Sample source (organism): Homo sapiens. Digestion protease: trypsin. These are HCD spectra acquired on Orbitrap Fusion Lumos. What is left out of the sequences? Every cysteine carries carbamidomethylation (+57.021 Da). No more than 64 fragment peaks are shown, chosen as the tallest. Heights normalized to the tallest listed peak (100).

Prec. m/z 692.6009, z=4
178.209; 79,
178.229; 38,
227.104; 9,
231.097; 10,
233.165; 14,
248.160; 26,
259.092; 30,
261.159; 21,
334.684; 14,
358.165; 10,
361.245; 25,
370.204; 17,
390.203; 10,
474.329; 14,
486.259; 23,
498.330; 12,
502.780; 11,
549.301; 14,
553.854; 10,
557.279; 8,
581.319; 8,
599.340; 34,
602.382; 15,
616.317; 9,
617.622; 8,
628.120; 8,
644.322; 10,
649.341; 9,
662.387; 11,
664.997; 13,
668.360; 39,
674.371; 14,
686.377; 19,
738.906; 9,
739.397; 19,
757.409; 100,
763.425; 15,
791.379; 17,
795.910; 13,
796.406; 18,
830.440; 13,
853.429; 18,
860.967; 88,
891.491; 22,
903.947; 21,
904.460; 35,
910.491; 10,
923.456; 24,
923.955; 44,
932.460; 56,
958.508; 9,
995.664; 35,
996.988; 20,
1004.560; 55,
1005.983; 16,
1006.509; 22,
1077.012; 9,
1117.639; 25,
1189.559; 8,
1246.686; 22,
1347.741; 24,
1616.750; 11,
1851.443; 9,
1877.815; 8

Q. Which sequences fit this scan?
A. {"KEDLISAFGTDDQTEICK[GG]QILTK": "secure, 99%"}

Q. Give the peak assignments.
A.
mz,ion
248.160,y2 +TK
361.245,y3 +L
474.329,y4 +I
602.382,y5 +Q
1004.560,y7 +CK[GG]
502.780,y7^2
1117.639,y8 +I
1246.686,y9 +E
1347.741,y10 +T
674.371,y10^2
795.910,y12^2 +DQ
853.429,y13^2 +D
903.947,y14^2 +T
932.460,y15^2 +G
1005.983,y16^2 +F
486.259,b4
599.340,b5 +I
686.377,b6 +S
757.409,b7 +A
923.456,y15-H2O^2
923.955,y15-NH3^2
996.988,y16-H2O^2
581.319,b5-H2O
668.360,b6-H2O
334.684,b6-H2O^2
739.397,b7-H2O
370.204,b7-H2O^2
231.097,int. TE
644.322,int. ICK[GG]Q
796.406,y12^2+i